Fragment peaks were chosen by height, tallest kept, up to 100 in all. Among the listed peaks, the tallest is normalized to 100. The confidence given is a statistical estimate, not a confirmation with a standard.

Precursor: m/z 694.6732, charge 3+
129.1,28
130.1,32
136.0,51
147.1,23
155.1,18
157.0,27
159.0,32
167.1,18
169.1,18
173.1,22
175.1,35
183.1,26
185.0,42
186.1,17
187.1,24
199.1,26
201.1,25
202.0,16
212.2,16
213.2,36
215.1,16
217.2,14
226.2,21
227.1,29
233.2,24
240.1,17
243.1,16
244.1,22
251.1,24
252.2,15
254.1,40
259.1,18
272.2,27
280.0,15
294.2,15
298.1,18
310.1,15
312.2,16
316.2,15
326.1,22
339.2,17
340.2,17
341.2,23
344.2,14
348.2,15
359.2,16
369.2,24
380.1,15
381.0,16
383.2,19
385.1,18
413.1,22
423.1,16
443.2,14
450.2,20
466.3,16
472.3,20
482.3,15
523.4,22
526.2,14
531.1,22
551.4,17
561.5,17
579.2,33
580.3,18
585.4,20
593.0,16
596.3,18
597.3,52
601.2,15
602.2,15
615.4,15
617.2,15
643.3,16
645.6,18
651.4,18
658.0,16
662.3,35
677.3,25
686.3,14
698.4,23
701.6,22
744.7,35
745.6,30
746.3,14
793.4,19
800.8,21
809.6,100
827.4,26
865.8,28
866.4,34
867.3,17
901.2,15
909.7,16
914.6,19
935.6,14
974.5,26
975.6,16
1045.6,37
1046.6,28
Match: S(+79.97)PSLESLSRPPSLGFGNTR (65%); SPS(+79.97)LESLSRPPSLGFGNTR (30%)
Organism: Mus musculus | Precursor neutral mass: 2080.998 Da
Peak labels for the first candidate:
809.6  y15 2+
254.1  b3-H3PO4
1045.6  y10
662.3  prec-H3PO4 3+
744.7  y14 2+ or b14 2+
175.1  y1
866.4  y16 2+
1046.6  y10 13C
701.6  y13 2+
523.4  y10 2+
651.4  y6
167.1  b2-H3PO4
909.7  y17 2+

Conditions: The sample is from Mus musculus. The mass spectrometer used for acquisition was Orbitrap Fusion Lumos. Low-resolution MS/MS; allow 0.5 m/z on fragment masses.